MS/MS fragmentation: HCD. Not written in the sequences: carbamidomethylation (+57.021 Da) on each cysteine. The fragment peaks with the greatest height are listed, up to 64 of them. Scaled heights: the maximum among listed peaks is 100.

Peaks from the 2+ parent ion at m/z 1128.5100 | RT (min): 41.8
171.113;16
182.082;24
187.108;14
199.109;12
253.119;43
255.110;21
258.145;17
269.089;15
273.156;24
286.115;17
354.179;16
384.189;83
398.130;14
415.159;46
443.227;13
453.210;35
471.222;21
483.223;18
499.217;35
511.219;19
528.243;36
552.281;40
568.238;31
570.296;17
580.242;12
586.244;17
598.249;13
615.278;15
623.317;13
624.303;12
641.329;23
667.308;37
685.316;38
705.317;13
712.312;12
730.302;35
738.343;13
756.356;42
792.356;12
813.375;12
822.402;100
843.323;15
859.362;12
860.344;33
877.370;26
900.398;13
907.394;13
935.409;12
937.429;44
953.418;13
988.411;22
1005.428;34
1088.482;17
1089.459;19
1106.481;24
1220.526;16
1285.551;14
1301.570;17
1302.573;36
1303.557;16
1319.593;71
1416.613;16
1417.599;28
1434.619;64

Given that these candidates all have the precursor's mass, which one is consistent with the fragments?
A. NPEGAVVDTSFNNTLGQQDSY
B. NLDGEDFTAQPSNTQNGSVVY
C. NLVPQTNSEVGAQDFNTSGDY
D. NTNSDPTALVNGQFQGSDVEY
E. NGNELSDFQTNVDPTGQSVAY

E

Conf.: 99%
Peak annotations:
mz,ion
182.082,y1
253.119,y2
624.303,y6
822.402,y8
937.429,y9
286.115,b3
415.159,b4
528.243,b5
615.278,b6
730.302,b7
877.370,b8
1005.428,b9
1106.481,b10
1220.526,b11
1319.593,b12
1434.619,b13
269.089,b3-NH3
398.130,b4-NH3
511.219,b5-NH3
598.249,b6-NH3
859.362,b8-H2O
860.344,b8-NH3
988.411,b9-NH3
1089.459,b10-NH3
1301.570,b12-H2O
1302.573,b12-NH3
1416.613,b13-H2O
1417.599,b13-NH3
171.113,int(VA)
187.108,int(SV)
199.109,int(PT)
258.145,int(SVA)
384.189,int(PTGQ)
443.227,int(QTNV)
471.222,int(PTGQS)